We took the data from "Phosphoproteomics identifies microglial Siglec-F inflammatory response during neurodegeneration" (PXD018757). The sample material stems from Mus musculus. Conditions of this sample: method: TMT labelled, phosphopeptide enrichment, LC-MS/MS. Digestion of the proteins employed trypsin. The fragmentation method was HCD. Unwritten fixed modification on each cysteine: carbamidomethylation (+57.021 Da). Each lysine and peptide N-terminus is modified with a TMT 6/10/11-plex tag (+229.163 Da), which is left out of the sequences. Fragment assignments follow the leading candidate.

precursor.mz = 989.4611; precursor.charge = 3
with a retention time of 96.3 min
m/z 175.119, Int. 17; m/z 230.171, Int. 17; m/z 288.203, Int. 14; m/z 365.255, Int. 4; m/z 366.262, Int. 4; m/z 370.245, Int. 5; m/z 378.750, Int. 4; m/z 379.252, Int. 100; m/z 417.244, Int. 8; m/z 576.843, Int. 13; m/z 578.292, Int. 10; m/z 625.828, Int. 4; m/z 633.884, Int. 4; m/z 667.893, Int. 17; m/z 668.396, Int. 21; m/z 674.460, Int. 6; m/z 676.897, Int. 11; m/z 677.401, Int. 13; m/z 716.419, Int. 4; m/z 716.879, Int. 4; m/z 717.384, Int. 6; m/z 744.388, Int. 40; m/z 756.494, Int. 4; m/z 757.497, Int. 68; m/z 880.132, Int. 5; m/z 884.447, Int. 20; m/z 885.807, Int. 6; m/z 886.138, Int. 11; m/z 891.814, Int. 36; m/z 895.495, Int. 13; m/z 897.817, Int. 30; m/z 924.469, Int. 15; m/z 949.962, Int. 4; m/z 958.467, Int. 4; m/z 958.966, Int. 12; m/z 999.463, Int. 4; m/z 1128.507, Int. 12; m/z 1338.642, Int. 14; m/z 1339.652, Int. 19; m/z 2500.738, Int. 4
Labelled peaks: 175.119 y1 | 230.171 tag ion | 288.203 y2 | 379.252 b3-98(2+) | 417.244 y3 | 576.843 b7-98(2+) | 625.828 b7(2+) | 674.460 b2 | 716.879 b9-98(2+) | 717.384 b9-98(2+) isotope | 744.388 y6 | 757.497 b3-98 | 884.447 y8-98 | 1128.507 y10-98 | 1338.642 y12-98 | 1339.652 y12-98 isotope
Sequence: SKT(ph)PPSNLS(ph)PIEDAS(ph)PTEELR (high)
Modifications: phosphorylation on T3, phosphorylation on S9 and phosphorylation on S15 | Molecular formula: C112[13C]8H201N28[15N]2O50P3 | Calculated mass: 2965.3530 Da | Mass error: +2.9 ppm | Backbone bonds with an ion: 6 of 20 | Species: Mus musculus | Observed mass: 2965.361 Da | Stretches of unproven order: S1-K2, T3-N7, L8-S15, P16-E18